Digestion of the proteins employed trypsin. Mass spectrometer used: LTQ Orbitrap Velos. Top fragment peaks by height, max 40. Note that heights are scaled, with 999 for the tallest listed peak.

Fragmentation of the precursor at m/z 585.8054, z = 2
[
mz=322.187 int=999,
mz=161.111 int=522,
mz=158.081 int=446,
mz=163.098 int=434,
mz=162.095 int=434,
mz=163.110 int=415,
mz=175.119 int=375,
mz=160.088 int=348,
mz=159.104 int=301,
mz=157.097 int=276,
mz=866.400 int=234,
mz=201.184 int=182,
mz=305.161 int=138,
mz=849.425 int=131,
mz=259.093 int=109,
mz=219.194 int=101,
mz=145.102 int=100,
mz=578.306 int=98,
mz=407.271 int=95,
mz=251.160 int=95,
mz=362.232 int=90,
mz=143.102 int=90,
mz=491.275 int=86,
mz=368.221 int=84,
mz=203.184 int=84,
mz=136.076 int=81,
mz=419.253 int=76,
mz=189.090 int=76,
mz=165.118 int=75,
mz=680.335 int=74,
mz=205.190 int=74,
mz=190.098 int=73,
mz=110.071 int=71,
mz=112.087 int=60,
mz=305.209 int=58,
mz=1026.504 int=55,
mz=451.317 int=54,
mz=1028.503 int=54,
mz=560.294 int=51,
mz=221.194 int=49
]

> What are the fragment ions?
112.09 = immonium R-NH3 | 175.12 = y_1 | 305.16 = y_2-NH3 | 322.19 = y_2 | 362.23 = b_1 | 491.28 = b_2 | 560.29 = b_3-H2O | 578.31 = b_3 | 680.34 = y_6 | 849.43 = b_6

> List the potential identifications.
(itraq8)-GESVGDFR, probability 0.98

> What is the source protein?
Protein fucoxanthin chlorophyll a/c protein (PTTT1_LOCUS16897, A0A8J9S4P9), residues 142 to 149.

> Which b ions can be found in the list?
b1, b2, b3 and b6.

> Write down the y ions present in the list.
y1, y2 and y6.